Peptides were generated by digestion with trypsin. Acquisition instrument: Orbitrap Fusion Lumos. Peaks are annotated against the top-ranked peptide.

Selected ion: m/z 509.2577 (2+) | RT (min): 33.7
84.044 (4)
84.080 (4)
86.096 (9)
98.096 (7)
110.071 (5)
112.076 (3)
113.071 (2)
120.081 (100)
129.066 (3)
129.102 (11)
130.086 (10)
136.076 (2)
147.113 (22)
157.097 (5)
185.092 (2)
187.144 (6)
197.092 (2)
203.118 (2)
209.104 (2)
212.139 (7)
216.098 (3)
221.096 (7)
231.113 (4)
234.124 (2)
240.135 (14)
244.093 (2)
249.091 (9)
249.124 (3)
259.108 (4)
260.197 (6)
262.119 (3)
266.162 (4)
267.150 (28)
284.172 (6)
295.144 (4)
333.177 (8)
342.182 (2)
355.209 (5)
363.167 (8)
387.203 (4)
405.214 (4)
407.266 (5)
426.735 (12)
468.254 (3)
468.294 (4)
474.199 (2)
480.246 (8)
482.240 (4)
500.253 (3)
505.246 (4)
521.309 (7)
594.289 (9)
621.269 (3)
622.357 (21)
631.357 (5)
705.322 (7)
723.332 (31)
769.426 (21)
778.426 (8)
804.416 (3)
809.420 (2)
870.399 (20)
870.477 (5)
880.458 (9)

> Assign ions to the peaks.
147.11 is y1, 260.20 is y2, 407.27 is y3, 521.31 is y4, 622.36 is y5, 769.43 is y6, 870.48 is y7, 249.09 is b2, 129.10 is y1-18, 130.09 is y1-17, 426.74 is y7-18^2, 185.09 is b2-64, 221.10 is a2, 500.25 is precursor-18^2, 216.10 is internal-TN, 231.11 is internal-TF-18, 234.12 is internal-NF-28, 249.12 is internal-TF, 262.12 is internal-NF, 363.17 is internal-FTN, 84.08 is imm K-17, 86.10 is imm L/I, 120.08 is imm F

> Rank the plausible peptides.
M[+15.9949]TFTNFIK
Reliability: 0.99
Apparently also in the isolation window: FFENFGEK (2+), giving 295.14 is b2, 333.18 is y3, 480.25 is y4, 594.29 is y5, 723.33 is y6, 870.40 is y7